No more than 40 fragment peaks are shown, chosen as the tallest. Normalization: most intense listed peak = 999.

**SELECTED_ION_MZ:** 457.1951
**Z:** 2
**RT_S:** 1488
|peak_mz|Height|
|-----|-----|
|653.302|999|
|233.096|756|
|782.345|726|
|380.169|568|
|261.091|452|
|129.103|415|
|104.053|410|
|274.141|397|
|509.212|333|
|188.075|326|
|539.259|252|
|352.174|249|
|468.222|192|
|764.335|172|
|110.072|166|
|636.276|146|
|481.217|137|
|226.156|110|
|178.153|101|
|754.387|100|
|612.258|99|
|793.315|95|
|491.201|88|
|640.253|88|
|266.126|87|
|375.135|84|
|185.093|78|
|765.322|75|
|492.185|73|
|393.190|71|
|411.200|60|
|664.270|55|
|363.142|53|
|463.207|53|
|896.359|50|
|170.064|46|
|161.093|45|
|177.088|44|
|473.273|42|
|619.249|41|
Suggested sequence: MENAGHPSA (99%)
PTMs: none
Mass error: -0.3 ppm
Matched intensity: 71%
Cleavages seen: 7 of 8
Source protein: Ran-binding protein 3 (RANBP3, Q9H6Z4)
Residues: 282-290
Organism: Homo sapiens
Precursor neutral mass: 912.376 Da
Peaks accounted for:
653.30	y7
233.10	a2
782.35	y8
380.17	internal-NAGH
261.09	b2
104.05	M immonium
274.14	y3
539.26	y6
468.22	y5
764.34	y8-H2O
110.07	H immonium
636.28	y7-NH3
612.26	a6
640.25	b6
266.13	internal-AGH
375.14	b3
185.09	internal-PS
765.32	y8-NH3
393.19	y4-H2O
411.20	y4
177.09	y2

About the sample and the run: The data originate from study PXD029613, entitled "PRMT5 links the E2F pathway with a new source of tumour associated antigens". The specimen is from Homo sapiens. Sample conditions: strain: HCT116; material: colon cancer cells. Protease: none. Which instrument? Orbitrap Fusion Lumos.